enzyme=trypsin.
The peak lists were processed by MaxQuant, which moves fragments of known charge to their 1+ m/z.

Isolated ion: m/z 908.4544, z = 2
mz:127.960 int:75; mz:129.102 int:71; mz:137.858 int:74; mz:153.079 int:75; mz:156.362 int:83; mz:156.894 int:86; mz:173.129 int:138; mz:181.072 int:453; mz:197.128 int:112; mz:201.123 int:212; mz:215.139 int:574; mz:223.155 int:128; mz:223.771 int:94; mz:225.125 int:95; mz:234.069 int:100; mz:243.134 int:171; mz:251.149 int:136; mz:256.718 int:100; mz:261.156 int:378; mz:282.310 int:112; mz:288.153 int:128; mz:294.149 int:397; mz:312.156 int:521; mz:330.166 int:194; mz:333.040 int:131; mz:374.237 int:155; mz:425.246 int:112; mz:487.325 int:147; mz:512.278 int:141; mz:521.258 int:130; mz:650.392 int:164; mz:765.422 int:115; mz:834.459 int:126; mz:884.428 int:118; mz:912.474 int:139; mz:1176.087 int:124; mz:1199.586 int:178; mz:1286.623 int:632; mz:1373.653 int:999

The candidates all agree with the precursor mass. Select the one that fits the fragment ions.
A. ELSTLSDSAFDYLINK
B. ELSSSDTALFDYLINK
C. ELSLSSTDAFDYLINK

Answer: C (ELSLSSTDAFDYLINK).

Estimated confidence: firm, 99%
Fragment assignments: 261.156: y2; 374.237: y3; 487.325: y4; 650.392: y5; 765.422: y6; 912.474: y7; 1199.586: y10; 1286.623: y11; 1373.653: y12; 243.134: b2; 330.166: b3; 129.102: y1-18; 225.125: b2-18; 312.156: b3-18; 425.246: b4-18; 512.278: b5-18; 215.139: a2; 173.129: int. LS-28; 201.123: int. LS; 288.153: int. SLS